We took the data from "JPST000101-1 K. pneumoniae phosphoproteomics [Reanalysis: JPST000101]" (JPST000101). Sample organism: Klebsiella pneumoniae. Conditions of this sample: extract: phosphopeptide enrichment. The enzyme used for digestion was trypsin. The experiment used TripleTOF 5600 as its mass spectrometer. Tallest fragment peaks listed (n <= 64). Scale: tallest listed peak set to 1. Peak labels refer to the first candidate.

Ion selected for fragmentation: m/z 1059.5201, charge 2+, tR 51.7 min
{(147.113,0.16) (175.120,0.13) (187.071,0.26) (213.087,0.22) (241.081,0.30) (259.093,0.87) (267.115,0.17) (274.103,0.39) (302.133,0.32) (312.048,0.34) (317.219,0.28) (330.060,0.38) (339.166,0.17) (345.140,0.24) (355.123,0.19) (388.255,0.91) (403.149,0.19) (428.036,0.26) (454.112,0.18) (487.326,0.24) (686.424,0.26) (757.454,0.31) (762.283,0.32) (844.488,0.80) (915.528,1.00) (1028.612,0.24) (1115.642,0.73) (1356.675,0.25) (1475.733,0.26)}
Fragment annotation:
147.113,y1 +K
317.219,y3 +GL
388.255,y4 +A
487.326,y5 +V
686.424,y7 +AQ
757.454,y8 +A
844.488,y9 +S
915.528,y10 +A
1028.612,y11 +L
1115.642,y12 +S
302.133,b3 +VSD
187.071,internal DA
274.103,internal SDA
345.140,internal SDAA
Candidate: VSDAASNDNESLASAAQVAGLK
Chance of being right: 99%
Other candidates: n/a
Formula: C86H144N26O36
Calculated mass: 2117.0237 Da
Precursor error: +0.9 ppm
Explained intensity: 59%
Observed mass: 2117.026 Da
Order not shown by the fragments: V1-D3, A4-E10, A16-Q17, G20-L21